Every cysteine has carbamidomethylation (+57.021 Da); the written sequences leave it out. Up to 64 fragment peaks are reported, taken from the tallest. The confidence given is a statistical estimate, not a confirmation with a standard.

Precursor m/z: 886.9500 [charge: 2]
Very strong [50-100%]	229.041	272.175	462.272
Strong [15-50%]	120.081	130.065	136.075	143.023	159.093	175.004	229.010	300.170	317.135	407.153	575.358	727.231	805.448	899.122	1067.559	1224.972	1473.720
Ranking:
#1 WLYNEYVTELPAFK	0.90
Modified residues: none | Explained intensity: 66% | Backbone bonds with an ion: 5 of 13 | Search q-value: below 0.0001 | Source protein: Protein unc-13 homolog A (UNC13A, Q9UPW8) | Protein positions: 1122-1135 | Taxon: Homo sapiens | Neutral mass: 1771.885 Da | Order not fixed by the main ion series: W1-L2, Y3-E5, Y6-V7, T8-E9, P11-K14
Fragment annotation:
mz,ion
462.272,y(4)
272.175,a(2)
805.448,y(7)
1067.559,y(9)
136.075,imm(Y)
575.358,y(5)
1473.720,y(12)
159.093,imm(W)
300.170,b(2)
120.081,imm(F)
407.153,internal YNE

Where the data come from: The sample was obtained from Homo sapiens. The digestion used trypsin. Instrument and fragmentation method: Orbitrap Eclipse, HCD.